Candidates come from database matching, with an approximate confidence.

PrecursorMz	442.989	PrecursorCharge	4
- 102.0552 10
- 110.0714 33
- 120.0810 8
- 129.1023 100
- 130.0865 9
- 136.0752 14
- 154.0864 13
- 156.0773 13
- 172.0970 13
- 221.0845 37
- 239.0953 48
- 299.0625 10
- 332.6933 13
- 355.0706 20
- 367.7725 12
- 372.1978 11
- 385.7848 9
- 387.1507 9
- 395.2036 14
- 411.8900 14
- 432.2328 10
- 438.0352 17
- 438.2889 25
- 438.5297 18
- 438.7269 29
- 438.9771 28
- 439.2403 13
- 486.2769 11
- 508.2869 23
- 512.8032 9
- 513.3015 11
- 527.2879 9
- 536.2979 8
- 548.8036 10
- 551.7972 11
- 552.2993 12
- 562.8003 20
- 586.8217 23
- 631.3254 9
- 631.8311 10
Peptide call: TRNPQTARQAHLYRG
Confidence: 99%
Molecular formula: C74H121N29O22 | Bond coverage: 7 of 14 | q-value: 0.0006 | Source protein: Pyruvate kinase PKM (PKM, P14618) | Location: 454-468 | Residues whose order the peaks leave open: T1-N3, P4-Q5, A7-Q9, Y13-G15
Fragment assignments: 110.07 is imm H | 136.08 is imm Y | 372.20 is b3+ | 395.20 is y3+ | 438.73 is parent-NH3++++ | 438.98 is parent-NH3++++ isotope | 508.29 is y4+ | 527.29 is b9++ | 536.30 is y9++ | 562.80 is b10++ | 586.82 is y10++ | 631.33 is b11++ | 631.83 is b11++ isotope

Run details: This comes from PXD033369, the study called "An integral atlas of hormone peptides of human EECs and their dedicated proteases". Organism(s): Homo sapiens. Experimental condition: genotype: CPE knockout. Protease treatment was omitted before the peptides were measured. Source instrument: Orbitrap Exploris 480.